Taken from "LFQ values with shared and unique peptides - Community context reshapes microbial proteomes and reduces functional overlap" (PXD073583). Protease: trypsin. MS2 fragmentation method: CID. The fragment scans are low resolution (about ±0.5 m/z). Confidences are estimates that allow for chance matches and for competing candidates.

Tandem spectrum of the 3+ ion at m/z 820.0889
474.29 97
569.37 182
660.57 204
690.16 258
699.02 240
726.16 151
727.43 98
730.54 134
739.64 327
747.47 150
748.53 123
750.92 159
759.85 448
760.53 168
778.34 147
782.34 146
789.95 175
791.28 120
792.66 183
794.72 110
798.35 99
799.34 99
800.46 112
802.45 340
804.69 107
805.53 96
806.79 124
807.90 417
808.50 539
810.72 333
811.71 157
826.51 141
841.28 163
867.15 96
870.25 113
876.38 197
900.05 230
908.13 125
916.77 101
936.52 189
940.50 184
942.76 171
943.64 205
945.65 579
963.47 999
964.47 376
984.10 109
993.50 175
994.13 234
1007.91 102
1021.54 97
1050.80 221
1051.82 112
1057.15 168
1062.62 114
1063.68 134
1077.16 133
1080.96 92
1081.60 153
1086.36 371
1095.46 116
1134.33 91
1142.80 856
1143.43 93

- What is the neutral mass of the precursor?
  Result 2457.245 Da; calc: (m/z − 1.00728) × 3.

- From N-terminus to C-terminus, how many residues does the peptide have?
  Residue count: 24.

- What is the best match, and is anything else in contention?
  * VVVTGIGTVNPTGNSVSESWDAIR, probability 99%

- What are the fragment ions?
  474.29: y4, 569.37: b6, 699.02: b15^2+, 727.43: b8, 739.64: b16-18^2+, 747.47: y6, 759.85: y14^2+, 808.50: b9-18, 826.51: b9, 876.38: y7, 900.05: b19^2+, 940.50: b10, 945.65: y18^2+, 963.47: y8, 964.47: y8 iso1, 1050.80: b21^2+, 1062.62: y9, 1080.96: y21^2+, 1086.36: b22^2+, 1142.80: b23^2+

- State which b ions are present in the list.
  b6, b8, b9, b10, b15, b19, b21, b22 and b23.

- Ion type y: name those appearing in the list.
  y4, y6, y7, y8, y9, y14, y18 and y21.

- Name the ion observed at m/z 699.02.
  The peak at m/z 699.02 is the ion b15^2+, which here means the first 15 residues (VVVTGIGTVNPTGNS), charge 2+.